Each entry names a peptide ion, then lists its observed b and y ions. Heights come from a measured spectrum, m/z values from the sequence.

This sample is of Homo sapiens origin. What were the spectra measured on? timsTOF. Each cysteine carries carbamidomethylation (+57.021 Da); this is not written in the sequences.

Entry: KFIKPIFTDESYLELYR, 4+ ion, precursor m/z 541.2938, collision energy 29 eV
* {338.182, 69} y2
* {451.266, 35} y3
* {517.350, 7} b4
* {580.309, 22} y4
* {610.340, 98} b10++
* {614.402, 100} b5
* {693.393, 40} y5
* {823.409, 73} y13++
* {943.488, 20} y7
* {1306.704, 47} b11

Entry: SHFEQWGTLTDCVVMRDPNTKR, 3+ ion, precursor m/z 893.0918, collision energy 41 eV
* {225.098, 41} b2
* {372.167, 48} b3
* {501.209, 52} b4
* {558.801, 58} y9++
* {615.357, 57} y5
* {629.268, 64} b5
* {688.350, 53} y11++
* {730.384, 35} y6
* {745.864, 36} y12++
* {796.388, 41} y13++
* {815.347, 70} b6
* {872.369, 26} b7
* {896.395, 10} b15++
* {903.453, 45} y15++
* {931.964, 100} y16++
* {973.416, 20} b8
* {1025.004, 12} y17++
* {1031.959, 40} b17++
* {1086.500, 18} b9
* {1089.033, 42} y18++
* {1116.594, 5} y9
* {1153.554, 27} y19++
* {1188.031, 19} b20++
* {1227.089, 62} y20++

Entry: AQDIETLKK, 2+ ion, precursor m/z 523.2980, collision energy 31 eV
* {275.208, 69} y2
* {315.130, 100} b3
* {388.292, 41} y3
* {489.340, 45} y4
* {618.382, 50} y5
* {658.304, 7} b6
* {731.466, 26} y6
* {846.493, 52} y7
* {974.552, 37} y8

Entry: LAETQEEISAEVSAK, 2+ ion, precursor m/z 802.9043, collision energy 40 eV
* {305.182, 70} y3
* {404.250, 66} y4
* {415.219, 50} b4
* {533.293, 40} y5
* {543.277, 37} b5
* {604.330, 57} y6
* {672.320, 100} b6
* {691.362, 85} y7
* {801.362, 77} b7
* {804.446, 94} y8
* {933.489, 50} y9
* {1062.531, 66} y10
* {1291.638, 41} y12
* {1420.680, 22} y13

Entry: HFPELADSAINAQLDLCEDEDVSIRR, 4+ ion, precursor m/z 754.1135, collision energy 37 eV
* {285.135, 26} b2
* {348.179, 48} b6++
* {495.254, 27} y8++
* {511.230, 35} b4
* {531.336, 35} y4
* {541.269, 33} b10++
* {559.775, 37} y9++
* {624.314, 14} b5
* {633.809, 56} b12++
* {639.791, 37} y10++
* {695.351, 28} b6
* {697.839, 15} b13++
* {753.846, 40} y12++
* {754.381, 27} b14++
* {810.378, 35} b7
* {810.388, 100} y13++
* {811.894, 29} b15++
* {874.418, 45} y14++
* {874.474, 31} y7
* {897.410, 27} b8
* {909.936, 40} y15++
* {948.451, 23} b17++
* {966.958, 66} y16++
* {968.447, 31} b9
* {1023.500, 29} y17++
* {1059.018, 27} y18++
* {1081.531, 25} b10
* {1102.534, 27} y19++
* {1118.544, 56} y9
* {1195.574, 9} b11
* {1266.611, 22} b12
* {1438.690, 5} y25++

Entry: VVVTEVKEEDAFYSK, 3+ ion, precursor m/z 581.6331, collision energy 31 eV
* {397.208, 32} y3
* {544.277, 19} y4
* {558.764, 48} y9++
* {608.298, 39} y10++
* {672.820, 41} y11++
* {723.343, 100} y12++
* {730.341, 29} y6
* {772.878, 91} y13++
* {859.383, 36} y7
* {988.426, 33} y8
* {1215.589, 59} y10

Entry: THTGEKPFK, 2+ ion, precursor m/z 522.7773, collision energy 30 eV
* {391.234, 42} y3
* {526.226, 100} b5
* {654.321, 55} b6
* {705.393, 32} y6
* {806.441, 21} y7

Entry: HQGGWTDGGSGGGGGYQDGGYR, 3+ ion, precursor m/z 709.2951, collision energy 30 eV
* {338.182, 39} y2
* {348.159, 29} y6++
* {429.691, 39} y7++
* {448.686, 66} b9++
* {452.225, 53} y4
* {458.201, 57} y8++
* {492.202, 50} b10++
* {515.223, 53} y10++
* {520.713, 63} b11++
* {543.734, 62} y11++
* {549.223, 97} b12++
* {566.247, 51} b5
* {567.252, 86} y5
* {572.244, 53} y12++
* {577.734, 51} b13++
* {606.245, 44} b14++
* {615.760, 76} y13++
* {634.756, 51} b15++
* {667.295, 40} b6
* {672.782, 50} y15++
* {695.311, 100} y6
* {782.322, 70} b7
* {839.343, 51} b8
* {858.374, 40} y7
* {896.365, 40} b9
* {915.396, 42} y8
* {972.417, 46} y9
* {983.397, 42} b10
* {1029.438, 12} y10
* {1040.418, 25} b11
* {1086.460, 28} y11
* {1097.439, 24} b12
* {1143.481, 20} y12
* {1154.461, 30} b13
* {1211.482, 22} b14
* {1268.504, 16} b15

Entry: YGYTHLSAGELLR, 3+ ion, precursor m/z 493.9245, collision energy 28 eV
* {311.635, 63} b5++
* {401.287, 77} y3
* {485.203, 37} b4
* {498.285, 99} y9++
* {530.330, 29} y4
* {548.809, 48} y10++
* {587.351, 54} y5
* {622.262, 46} b5
* {630.341, 44} y11++
* {658.388, 36} y6
* {658.852, 19} y12++
* {745.420, 83} y7
* {858.504, 46} y8
* {893.415, 22} b8
* {995.563, 100} y9
* {1096.611, 50} y10

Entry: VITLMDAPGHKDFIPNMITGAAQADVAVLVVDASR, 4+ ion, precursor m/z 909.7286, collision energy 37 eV
* {314.207, 84} b3
* {333.188, 45} y3
* {547.283, 54} y5
* {646.352, 84} y6
* {759.436, 100} y7
* {769.905, 39} b14++
* {858.504, 37} y8
* {929.541, 41} y9
* {1076.550, 85} b20++
* {1143.637, 45} y11

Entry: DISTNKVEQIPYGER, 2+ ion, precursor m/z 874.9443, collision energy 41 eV
* {304.162, 61} y2
* {316.150, 57} b3
* {361.183, 61} y3
* {531.241, 57} b5
* {621.299, 46} y5
* {659.336, 25} b6
* {734.383, 34} y6
* {862.442, 15} y7
* {991.484, 100} y8
* {1015.505, 32} b9
* {1090.553, 15} y9
* {1128.589, 22} b10
* {1218.648, 32} y10

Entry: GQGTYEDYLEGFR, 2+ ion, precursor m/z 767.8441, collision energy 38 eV
* {243.109, 72} b3
* {344.156, 44} b4
* {379.209, 6} y3
* {508.251, 16} y4
* {621.336, 100} y5
* {784.399, 48} y6
* {899.426, 87} y7
* {914.353, 30} b8
* {1028.468, 13} y8
* {1191.532, 42} y9
* {1292.579, 30} y10
* {1349.601, 25} y11

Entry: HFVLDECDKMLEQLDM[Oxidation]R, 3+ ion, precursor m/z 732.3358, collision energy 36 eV
* {285.135, 44} b2
* {322.154, 39} y2
* {384.203, 38} b3
* {437.181, 24} y3
* {497.287, 46} b4
* {550.265, 40} y4
* {590.297, 39} y9++
* {612.314, 35} b5
* {638.278, 42} b10++
* {678.324, 33} y5
* {694.820, 19} b11++
* {727.825, 35} y11++
* {741.357, 20} b6
* {759.342, 38} b12++
* {792.347, 88} y12++
* {807.367, 60} y6
* {823.371, 38} b13++
* {849.860, 30} y13++
* {879.913, 28} b14++
* {906.402, 47} y14++
* {920.451, 17} y7
* {937.427, 33} b15++
* {955.936, 25} y15++
* {1016.414, 54} b8
* {1029.471, 100} y16++
* {1051.491, 30} y8
* {1144.509, 29} b9